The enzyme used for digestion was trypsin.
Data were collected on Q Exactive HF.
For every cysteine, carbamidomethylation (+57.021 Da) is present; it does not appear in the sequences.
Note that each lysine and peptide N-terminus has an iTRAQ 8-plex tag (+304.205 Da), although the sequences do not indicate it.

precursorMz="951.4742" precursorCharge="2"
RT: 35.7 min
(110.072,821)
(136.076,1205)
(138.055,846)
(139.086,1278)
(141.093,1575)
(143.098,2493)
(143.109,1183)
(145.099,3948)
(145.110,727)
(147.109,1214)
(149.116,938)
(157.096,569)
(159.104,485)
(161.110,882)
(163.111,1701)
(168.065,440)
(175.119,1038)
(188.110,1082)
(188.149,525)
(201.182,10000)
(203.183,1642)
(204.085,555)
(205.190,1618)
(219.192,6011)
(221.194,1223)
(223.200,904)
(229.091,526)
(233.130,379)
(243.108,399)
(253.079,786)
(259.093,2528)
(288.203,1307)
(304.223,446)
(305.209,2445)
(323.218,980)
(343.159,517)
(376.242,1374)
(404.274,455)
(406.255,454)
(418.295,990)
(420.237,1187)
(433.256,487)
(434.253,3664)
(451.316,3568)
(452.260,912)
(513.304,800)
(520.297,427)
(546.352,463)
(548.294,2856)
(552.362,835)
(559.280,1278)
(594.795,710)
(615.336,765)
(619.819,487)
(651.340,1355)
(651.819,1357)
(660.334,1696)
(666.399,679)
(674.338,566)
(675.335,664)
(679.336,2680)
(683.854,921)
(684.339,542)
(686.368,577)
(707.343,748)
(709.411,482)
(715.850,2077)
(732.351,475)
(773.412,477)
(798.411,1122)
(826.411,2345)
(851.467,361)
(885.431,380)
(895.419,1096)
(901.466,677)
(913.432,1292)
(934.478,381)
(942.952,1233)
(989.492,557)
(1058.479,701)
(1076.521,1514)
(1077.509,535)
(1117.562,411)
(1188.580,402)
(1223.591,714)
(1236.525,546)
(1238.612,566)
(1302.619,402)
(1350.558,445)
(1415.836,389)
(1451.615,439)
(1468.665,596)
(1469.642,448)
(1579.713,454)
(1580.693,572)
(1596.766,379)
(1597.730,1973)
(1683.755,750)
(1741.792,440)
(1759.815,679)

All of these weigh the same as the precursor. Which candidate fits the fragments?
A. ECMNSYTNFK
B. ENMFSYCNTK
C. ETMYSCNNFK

Answer: B

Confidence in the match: secure, 99%
What each peak is:
451.316: y1 +K
552.362: y2 +T
666.399: y3 +N
989.492: y5 +YC
1076.521: y6 +S
1223.591: y7 +F
1468.665: y9 +NM
434.253: b1 +E
548.294: b2 +N
679.336: b3 +M
826.411: b4 +F
913.432: b5 +S
1236.525: b7 +YC
1350.558: b8 +N
1451.615: b9 +T
895.419: b5-H2O
1058.479: b6-H2O
406.255: a1
520.297: a2
651.340: a3
798.411: a4
942.952: precursor-NH3^2+
136.076: imm(Y)
305.209: cleaved tag